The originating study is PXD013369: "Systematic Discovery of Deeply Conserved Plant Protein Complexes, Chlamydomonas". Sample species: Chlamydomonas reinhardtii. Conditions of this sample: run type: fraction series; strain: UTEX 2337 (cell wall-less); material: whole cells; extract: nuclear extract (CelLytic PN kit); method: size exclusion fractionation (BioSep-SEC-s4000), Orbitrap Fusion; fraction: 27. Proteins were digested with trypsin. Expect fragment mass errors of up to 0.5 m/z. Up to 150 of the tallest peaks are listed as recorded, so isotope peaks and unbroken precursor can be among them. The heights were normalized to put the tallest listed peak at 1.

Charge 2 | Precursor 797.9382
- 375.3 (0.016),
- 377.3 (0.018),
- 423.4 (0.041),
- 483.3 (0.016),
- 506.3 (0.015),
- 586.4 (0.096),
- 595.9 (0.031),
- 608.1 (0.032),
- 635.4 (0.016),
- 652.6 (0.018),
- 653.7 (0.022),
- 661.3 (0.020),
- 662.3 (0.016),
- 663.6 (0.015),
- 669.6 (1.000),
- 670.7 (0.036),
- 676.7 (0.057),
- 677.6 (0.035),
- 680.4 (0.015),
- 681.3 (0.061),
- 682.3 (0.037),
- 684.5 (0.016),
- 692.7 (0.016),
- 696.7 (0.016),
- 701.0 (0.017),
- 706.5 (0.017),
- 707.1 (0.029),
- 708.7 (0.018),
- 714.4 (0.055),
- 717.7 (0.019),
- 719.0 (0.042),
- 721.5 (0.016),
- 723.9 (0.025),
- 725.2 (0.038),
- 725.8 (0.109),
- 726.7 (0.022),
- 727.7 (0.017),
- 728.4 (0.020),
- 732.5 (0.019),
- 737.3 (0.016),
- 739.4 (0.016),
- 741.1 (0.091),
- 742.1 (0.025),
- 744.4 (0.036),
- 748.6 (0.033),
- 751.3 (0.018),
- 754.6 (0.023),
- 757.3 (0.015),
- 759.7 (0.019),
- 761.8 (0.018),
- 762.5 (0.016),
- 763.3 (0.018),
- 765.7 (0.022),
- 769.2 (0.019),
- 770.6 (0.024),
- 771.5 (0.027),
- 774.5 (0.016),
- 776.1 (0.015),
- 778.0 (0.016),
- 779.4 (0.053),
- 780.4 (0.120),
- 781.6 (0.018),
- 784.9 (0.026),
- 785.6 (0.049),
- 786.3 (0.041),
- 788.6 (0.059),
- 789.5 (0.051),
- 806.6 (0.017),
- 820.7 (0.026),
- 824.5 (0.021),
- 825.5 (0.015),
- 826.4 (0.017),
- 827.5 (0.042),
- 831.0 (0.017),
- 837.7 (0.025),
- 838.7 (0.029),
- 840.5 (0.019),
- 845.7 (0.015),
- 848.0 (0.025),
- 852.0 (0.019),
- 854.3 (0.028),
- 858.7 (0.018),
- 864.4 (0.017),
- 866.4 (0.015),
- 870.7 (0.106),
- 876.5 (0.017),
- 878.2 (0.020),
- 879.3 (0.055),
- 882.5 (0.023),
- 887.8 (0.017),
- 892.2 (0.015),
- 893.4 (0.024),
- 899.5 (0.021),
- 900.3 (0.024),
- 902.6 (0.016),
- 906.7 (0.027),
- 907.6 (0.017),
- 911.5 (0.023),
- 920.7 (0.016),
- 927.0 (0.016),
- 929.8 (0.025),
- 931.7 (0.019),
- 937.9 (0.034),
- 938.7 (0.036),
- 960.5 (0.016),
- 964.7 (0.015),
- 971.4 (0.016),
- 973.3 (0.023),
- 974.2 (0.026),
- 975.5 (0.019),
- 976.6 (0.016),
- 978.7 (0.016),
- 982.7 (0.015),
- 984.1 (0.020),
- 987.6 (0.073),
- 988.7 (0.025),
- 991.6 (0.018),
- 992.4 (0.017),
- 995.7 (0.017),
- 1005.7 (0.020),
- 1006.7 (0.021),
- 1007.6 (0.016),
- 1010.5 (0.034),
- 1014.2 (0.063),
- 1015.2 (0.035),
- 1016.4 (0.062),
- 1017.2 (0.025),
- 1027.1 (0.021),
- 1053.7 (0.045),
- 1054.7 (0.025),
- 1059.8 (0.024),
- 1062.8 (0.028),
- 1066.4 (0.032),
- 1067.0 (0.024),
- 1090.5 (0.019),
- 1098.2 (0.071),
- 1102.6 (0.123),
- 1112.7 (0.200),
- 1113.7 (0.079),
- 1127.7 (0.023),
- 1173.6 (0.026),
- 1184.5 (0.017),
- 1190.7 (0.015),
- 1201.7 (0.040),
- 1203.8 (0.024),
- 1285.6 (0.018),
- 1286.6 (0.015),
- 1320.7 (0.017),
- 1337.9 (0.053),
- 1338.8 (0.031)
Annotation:
- y5-NH3, 586.4
- y12^2+, 669.6
- b8, 780.4
- y10, 1112.7
- y10 13C, 1113.7
- b12-NH3, 1203.8
- y12, 1337.9
- y12 13C, 1338.8
Possible sequences:
* TGVPQPAELVEVVEK (good)
Modified residues: none | Molecular formula: C71H119N17O24 | Calculated mass: 1593.8614 Da | Explained intensity: 29% | Bond coverage: 3 of 14 | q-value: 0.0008 | Protein match: Uncharacterized protein (CHLRE_03g182600v5, A8JH69) | Position in protein: 258-272 | Protein's organism: Chlamydomonas reinhardtii | Observed mass: 1593.862 Da